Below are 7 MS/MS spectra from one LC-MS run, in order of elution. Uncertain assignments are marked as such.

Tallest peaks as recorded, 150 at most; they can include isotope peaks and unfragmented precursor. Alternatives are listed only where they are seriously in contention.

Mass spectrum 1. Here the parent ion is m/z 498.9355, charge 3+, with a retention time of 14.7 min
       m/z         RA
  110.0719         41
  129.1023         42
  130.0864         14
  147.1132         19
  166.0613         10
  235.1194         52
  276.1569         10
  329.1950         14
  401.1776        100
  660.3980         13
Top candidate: REDPHTVAVTIEK (90%)
Calculated monoisotopic mass: 1493.7838 Da; Bonds covered: 4 of 12; Precursor neutral mass: 1493.785 Da
Peak labels:
  401.1776 b3
  235.1194 internal PH
  129.1023 y1-H2O
  110.0719 immonium H
  147.1132 y1
  130.0864 y1-NH3
  660.3980 y6
  276.1569 y2

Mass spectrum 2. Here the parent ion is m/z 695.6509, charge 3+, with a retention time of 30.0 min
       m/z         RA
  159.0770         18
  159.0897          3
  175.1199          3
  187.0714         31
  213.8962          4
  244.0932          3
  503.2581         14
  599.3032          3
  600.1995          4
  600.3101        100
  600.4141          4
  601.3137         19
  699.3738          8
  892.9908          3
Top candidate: GEAGYYDMKQNEVPGSSPR (90%)
Calculated monoisotopic mass: 2083.9269 Da; Bonds covered: 5 of 18; Precursor neutral mass: 2083.931 Da
Peak labels:
  600.3101 y6
  187.0714 b2
  601.3137 y6 M+1
  159.0770 a2
  503.2581 y5
  699.3738 y7
  244.0932 internal NE
  175.1199 y1

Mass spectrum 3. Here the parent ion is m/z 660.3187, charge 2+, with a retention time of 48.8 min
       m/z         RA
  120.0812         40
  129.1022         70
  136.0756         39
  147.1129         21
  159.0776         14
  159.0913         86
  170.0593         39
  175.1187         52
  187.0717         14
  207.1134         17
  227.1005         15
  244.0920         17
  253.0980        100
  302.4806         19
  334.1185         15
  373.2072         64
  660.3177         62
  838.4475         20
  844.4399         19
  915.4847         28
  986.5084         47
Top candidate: WM[Oxidation]AASLGVDPEK (90%)
Calculated monoisotopic mass: 1318.6227 Da; Bonds covered: 5 of 11; Precursor neutral mass: 1318.623 Da
Peak labels:
  159.0913 immonium W
  129.1022 y1-H2O
  373.2072 y3
  660.3177 prec++
  986.5084 y10
  915.4847 y9
  147.1129 y1
  844.4399 y8
  334.1185 b2

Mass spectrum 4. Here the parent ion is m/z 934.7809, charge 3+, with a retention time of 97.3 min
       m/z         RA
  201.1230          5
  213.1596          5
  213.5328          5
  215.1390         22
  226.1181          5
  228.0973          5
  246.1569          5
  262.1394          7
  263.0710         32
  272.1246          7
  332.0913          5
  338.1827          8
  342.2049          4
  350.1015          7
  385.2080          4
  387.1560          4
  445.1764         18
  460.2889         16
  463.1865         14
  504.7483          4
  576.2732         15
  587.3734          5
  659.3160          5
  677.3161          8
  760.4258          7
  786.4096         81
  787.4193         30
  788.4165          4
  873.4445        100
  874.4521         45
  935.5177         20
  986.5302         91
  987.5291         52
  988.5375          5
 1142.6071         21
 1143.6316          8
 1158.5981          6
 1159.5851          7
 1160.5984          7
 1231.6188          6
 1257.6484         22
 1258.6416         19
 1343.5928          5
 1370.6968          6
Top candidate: M[Oxidation]DSLLTSTYSSETLDGVLSPNDTLAR (45%) / M[Oxidation]DSILTSTYSSETLDGVLSPNDTLAR (45%)
These differ only by I and L, which have the same mass.
Precursor neutral mass: 2801.321 Da
Peak labels under the best match:
  873.4445 y8
  986.5302 y9
  786.4096 y7
  987.5291 y9 M+1
  874.4521 y8 M+1
  263.0710 b2
  787.4193 y7 M+1
  1257.6484 y12
  215.1390 internal LT
  1142.6071 y11
  1258.6416 y12 M+1
  445.1764 b4-H2O
  460.2889 y4
  576.2732 b5
  463.1865 b4
  677.3161 b6
  350.1015 b3
  272.1246 internal DGV
  332.0913 b3-H2O
  988.5375 y9 M+2
  246.1569 y2
  213.1596 internal VL
  201.1230 internal SL
  659.3160 b6-H2O
  788.4165 y7 M+2
  385.2080 internal LDGV

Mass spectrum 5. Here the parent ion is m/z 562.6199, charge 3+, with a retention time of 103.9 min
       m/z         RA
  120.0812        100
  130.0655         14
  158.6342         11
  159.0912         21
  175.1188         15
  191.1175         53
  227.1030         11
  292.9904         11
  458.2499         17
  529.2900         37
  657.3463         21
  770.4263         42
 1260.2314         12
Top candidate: AFADPEWVLQAPWR (90%)
Calculated monoisotopic mass: 1684.8362 Da; Bonds covered: 5 of 13; Precursor neutral mass: 1684.838 Da
Peak labels:
  120.0812 immonium F
  191.1175 a2
  770.4263 y6
  529.2900 y4
  657.3463 y5
  159.0912 immonium W
  458.2499 y3
  175.1188 y1
  227.1030 internal PE

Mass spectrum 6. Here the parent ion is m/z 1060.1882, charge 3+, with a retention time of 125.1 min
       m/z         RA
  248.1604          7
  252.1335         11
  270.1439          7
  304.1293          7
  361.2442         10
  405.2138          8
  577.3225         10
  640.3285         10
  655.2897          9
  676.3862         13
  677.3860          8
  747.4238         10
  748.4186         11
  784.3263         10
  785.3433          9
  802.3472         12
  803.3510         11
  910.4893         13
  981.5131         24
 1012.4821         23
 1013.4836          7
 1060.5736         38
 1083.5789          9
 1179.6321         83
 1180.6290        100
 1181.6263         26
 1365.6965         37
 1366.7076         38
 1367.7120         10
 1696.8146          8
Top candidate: YGTFGFEPISNLDDGTVWPTAYAVTDLTK (90%)
Calculated monoisotopic mass: 3177.5183 Da; Bonds covered: 11 of 28; Precursor neutral mass: 3177.543 Da
Peak labels:
  1180.6290 y11 M+1
  1179.6321 y11
  1366.7076 y12 M+1
  1365.6965 y12
  1181.6263 y11 M+2
  981.5131 y9
  1012.4821 b9
  676.3862 y6
  910.4893 y8
  802.3472 b7
  803.3510 b7 M+1
  252.1335 internal PTA-H2O
  577.3225 y5
  747.4238 y7
  784.3263 b7-H2O
  1367.7120 y12 M+2
  361.2442 y3
  640.3285 internal PISNLD
  655.2897 b6-H2O
  405.2138 internal AYAV
  677.3860 y6 M+1
  1013.4836 b9 M+1
  248.1604 y2
  304.1293 b3-H2O
  270.1439 internal PTA

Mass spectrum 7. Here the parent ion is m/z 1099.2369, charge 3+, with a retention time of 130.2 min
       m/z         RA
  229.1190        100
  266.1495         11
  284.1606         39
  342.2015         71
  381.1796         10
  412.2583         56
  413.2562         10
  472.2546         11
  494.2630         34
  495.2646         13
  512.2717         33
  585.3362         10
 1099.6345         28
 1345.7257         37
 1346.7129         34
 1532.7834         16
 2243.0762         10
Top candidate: DLISTLPIFNLYNMEWPIHSQAVNSPPAK (60%)
Precursor neutral mass: 3294.689 Da
Peak labels:
  229.1190 b2
  342.2015 b3
  412.2583 y4
  1345.7257 y13
  512.2717 b5-H2O
  472.2546 internal PIFN
  266.1495 internal PPA
  585.3362 internal PIFNL

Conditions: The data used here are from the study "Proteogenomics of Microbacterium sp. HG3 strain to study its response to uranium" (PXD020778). Organism: Microbacterium sp. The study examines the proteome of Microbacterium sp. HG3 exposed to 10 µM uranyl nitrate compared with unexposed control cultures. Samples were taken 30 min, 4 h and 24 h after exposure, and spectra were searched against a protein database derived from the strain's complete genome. Sample conditions: strain: HG3. Protein cleavage by trypsin. The instrument in this experiment was Q Exactive HF.